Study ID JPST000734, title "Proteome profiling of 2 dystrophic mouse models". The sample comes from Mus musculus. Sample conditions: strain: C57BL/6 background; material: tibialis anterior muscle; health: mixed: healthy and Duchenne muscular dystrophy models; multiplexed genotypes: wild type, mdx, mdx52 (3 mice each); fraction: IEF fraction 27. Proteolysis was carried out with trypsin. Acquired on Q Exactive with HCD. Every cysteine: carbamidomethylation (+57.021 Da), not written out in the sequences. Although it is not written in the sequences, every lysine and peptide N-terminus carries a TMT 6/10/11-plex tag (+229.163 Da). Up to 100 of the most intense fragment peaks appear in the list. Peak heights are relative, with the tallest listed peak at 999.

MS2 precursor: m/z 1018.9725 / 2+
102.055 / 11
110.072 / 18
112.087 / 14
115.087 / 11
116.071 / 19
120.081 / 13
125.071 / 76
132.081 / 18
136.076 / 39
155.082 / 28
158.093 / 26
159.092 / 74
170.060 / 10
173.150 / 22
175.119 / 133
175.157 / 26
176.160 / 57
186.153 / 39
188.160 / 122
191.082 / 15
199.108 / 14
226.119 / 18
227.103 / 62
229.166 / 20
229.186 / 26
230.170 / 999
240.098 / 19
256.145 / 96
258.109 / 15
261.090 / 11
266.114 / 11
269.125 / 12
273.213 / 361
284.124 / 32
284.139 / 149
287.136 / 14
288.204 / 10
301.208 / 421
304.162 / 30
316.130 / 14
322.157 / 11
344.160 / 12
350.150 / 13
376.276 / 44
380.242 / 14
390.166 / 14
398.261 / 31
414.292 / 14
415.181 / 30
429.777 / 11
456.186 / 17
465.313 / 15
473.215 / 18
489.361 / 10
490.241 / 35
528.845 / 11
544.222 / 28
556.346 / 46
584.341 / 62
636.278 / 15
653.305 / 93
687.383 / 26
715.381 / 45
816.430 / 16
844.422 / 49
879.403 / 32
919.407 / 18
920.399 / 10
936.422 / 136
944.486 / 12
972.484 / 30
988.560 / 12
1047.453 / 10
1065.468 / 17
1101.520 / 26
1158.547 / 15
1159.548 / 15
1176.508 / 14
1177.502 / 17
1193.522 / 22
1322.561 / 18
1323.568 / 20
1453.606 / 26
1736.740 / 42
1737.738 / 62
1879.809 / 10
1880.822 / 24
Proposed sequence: APWMEQEGPEYWER 99%
PTMs: only the fixed ones; Formula: C90[13C]4H130N21[15N]O27S; Theoretical neutral mass: 2035.9301 Da; Precursor error: +0.2 ppm; Matched intensity: 82%; Backbone bonds with an ion: 12 of 13
Fragment matches:
ion	m/z
imm. E	102.055
imm. R-NH3	112.087
imm. Y	136.076
int GP	155.082
y1-NH3	158.093
imm. W	159.092
y1	175.119
int PE-CO	199.108
int PE	227.103
whole tag	230.170
int EQ-H2O	240.098
int PW-CO	256.145
int EQ	258.109
int ME	261.090
int EGP-H2O	266.114
a1	273.213
int EGP	284.124
int PW	284.139
y2-NH3	287.136
b1	301.208
y2	304.162
int WE	316.130
int YW-CO	322.157
int YW	350.150
int PEY	390.166
b2	398.261
int PWM	415.181
y3-NH3	473.215
y3	490.241
int PWME	544.222
a3	556.346
b3	584.341
y4-NH3	636.278
y4	653.305
a4	687.383
b4	715.381
a5	816.430
b5	844.422
y6	879.403
y7	936.422
a6	944.486
b6	972.484
y8-H2O	1047.453
y8	1065.468
b7	1101.520
b8	1158.547
b8 isotope	1159.548
y9	1193.522
y10	1322.561
y10 isotope	1323.568
y11	1453.606
y13	1736.740
y13 isotope	1737.738